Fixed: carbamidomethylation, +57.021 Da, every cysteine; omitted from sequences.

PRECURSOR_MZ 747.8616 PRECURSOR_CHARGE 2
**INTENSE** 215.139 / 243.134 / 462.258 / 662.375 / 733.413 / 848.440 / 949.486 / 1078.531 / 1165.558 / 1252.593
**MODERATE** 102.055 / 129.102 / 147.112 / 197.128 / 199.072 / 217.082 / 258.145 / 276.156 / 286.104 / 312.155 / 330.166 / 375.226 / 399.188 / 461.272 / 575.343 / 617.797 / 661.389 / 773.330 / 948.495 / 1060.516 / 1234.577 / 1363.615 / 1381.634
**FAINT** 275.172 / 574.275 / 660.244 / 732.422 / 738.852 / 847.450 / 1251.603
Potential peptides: {"LESSETDASLSVQ(deam)K": 0.98}
Elemental formula: C61H103N15O28 | Mass error: -0.7 ppm | Intensity explained: 91% | Backbone bonds with an ion: 13 of 13 | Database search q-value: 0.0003 | Protein: Uncharacterized protein (KIW84_056192, A0A9D4WYN2) | Species: Pisum sativum
Fragment assignments: imm E 102.055; y1-H2O 129.102; y1 147.112; int(ES-H2O) 199.072; a2 215.139; int(ES) 217.082; b2 243.134; y2-H2O 258.145; y2 276.156; b3-H2O 312.155; b3 330.166; y3 375.226; b4-H2O 399.188; y4 462.258; y11-H2O^2 574.275; y5 575.343; y12-H2O^2 617.797; y6 662.375; y7 733.413; p-H2O^2 738.852; y8 848.440; y9 949.486; y10-H2O 1060.516; y10 1078.531; y11 1165.558; y12-H2O 1234.577; y12 1252.593; y13-H2O 1363.615; y13 1381.634

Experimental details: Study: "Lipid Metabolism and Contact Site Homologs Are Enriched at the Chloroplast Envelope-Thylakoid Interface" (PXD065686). The sample was obtained from Lathyrus oleraceus. Sample details: material: chloroplast membrane fraction; extract: sucrose gradient membrane fraction, in-gel tryptic digest. Proteolysis was carried out with trypsin. Mass spectrometer: Orbitrap Eclipse.